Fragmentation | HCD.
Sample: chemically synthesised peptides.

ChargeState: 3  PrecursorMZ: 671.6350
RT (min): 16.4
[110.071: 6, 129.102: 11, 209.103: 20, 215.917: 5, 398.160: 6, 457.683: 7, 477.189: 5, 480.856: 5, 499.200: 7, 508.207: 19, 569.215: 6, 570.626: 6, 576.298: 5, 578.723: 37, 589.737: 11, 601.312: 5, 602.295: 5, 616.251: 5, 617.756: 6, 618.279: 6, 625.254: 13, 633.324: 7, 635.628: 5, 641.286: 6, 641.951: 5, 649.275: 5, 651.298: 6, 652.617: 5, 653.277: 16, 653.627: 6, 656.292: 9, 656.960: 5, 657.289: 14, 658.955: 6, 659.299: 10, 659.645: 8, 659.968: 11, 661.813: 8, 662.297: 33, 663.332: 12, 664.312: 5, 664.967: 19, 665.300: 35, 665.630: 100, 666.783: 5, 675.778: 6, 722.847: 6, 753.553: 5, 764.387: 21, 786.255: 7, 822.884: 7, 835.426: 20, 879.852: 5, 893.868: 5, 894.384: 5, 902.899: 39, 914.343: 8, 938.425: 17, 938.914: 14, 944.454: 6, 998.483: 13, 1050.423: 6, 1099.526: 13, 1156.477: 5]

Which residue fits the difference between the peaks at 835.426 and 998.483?
The separation is 163.057, consistent with tyrosine (Y) at residue mass 163.063.

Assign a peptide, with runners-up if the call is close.
- HAC[Carbamidomethyl]AEC[Carbamidomethyl]GKTYATSSNLSR, probability 99%

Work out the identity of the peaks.
- imm. H, 110.071
- b(2), 209.103
- b(8)^2, 457.683
- b(9)-H2O^2, 499.200
- b(9)^2, 508.207
- b(5), 569.215
- b(10)^2, 589.737
- b(11)-H2O^2, 616.251
- b(11)^2, 625.254
- y(6), 663.332
- prec-H2O^3, 665.630
- b(12)-H2O^2, 666.783
- b(12)^2, 675.778
- y(13)^2, 722.847
- y(7), 764.387
- b(7), 786.255
- y(15)^2, 822.884
- y(8), 835.426
- y(16)-NH3^2, 894.384
- y(16)^2, 902.899
- b(8), 914.343
- y(17)^2, 938.425
- y(9), 998.483
- y(10), 1099.526

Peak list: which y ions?
y6, y7, y8, y9, y10, y13, y15, y16 and y17.

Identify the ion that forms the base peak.
The ion at m/z 665.630 is prec-H2O^3, corresponding to the whole peptide after loss of water.

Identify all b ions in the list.
b2, b5, b7, b8, b9, b10, b11 and b12.